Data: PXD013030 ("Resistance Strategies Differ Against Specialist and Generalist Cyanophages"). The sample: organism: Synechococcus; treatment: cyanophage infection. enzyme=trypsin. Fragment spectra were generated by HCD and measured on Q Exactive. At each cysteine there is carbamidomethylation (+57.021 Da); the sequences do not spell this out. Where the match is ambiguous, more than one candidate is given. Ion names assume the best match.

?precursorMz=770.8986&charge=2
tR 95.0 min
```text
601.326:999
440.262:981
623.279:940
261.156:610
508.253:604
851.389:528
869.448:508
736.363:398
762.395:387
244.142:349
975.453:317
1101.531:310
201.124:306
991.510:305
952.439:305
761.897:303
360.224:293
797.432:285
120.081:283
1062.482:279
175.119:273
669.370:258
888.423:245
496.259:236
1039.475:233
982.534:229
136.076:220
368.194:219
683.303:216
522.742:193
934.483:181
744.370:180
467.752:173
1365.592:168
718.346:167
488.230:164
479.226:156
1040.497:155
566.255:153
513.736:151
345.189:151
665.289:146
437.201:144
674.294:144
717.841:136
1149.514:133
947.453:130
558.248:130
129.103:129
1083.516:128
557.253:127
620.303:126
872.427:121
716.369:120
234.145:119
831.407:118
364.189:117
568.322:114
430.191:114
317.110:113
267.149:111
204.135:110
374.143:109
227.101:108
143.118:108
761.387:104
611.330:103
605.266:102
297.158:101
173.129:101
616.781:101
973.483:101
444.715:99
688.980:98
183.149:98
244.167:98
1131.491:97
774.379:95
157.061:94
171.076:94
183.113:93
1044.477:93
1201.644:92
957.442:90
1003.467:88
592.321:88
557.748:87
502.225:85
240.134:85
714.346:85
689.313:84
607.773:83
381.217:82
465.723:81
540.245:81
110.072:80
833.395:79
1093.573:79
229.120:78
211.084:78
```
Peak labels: 175.119: y1 +R, 440.262: y4 +PPA, 568.322: y5 +Q, 669.370: y6 +T, 797.432: y7 +Q, 934.483: y8 +H, 467.752: y8^2+, 991.510: y9 +G, 496.259: y9^2+, 1201.644: y11 +PL, 601.326: y11^2+, 437.201: b4, 744.370: b7 +LGH, 872.427: b8 +Q, 973.483: b9 +T, 1101.531: b10 +Q, 592.321: y11-H2O^2+, 1083.516: b10-H2O, 183.113: a2, 716.369: a7, 761.897: precursor-H2O^2+, 762.395: precursor-NH3^2+, 110.072: immonium H
Interpretation: [Gln->pyro-Glu]-QVEPLGHQTQPPAR
Match confidence: 99%
Also possible: nothing close
PTMs: cyclisation to pyroglutamate on the N-terminus
Molecular formula: C67H105N21O21
Theoretical neutral mass: 1539.7794 Da
Precursor error: +2.1 ppm
Explained intensity: 30%
Neutral mass: 1539.783 Da